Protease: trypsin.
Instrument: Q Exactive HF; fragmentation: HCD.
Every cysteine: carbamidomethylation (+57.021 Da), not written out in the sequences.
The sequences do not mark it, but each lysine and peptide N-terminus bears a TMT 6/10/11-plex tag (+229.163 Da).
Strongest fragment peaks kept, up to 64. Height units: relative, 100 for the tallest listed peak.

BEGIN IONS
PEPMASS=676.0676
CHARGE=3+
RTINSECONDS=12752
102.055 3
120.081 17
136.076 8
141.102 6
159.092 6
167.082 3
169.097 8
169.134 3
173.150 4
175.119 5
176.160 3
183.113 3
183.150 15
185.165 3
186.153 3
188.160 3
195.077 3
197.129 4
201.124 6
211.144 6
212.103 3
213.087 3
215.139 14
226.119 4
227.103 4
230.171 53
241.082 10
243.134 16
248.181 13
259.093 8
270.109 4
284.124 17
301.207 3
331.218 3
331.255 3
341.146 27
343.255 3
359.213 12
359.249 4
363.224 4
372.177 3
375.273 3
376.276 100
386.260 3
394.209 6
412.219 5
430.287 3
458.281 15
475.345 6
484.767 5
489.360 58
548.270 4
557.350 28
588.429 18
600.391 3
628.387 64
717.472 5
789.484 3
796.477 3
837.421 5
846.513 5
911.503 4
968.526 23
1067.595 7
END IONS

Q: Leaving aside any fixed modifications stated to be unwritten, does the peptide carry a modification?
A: The answer is no.

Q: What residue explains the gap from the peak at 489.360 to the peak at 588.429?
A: The match is valine (V): gap 99.069, residue mass 99.068.

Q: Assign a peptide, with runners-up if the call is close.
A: EVVAPADGVIEEVLK
P(correct): 0.99

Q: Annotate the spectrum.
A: E immonium (102.055); int AP-CO (141.102); int AP (169.097); int IE-CO (215.139); cleaved tag (230.171); int EE-H2O (241.082); int IE (243.134); int EE (259.093); int PAD (284.124); a1 (331.218); int PADG (341.146); b1 (359.213); y1-NH3 (359.249); int IEE (372.177); y1 (376.276); a2 (430.287); b2 (458.281); y2 (489.360); b3 (557.350); y3 (588.429); a4 (600.391); b4 (628.387); y4 (717.472); b6 (796.477); y5 (846.513); b7 (911.503); b8 (968.526); b9 (1067.595)

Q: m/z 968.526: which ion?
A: mz=968.526; ion=b8; description=the first 8 residues (EVVAPADG), charge 1+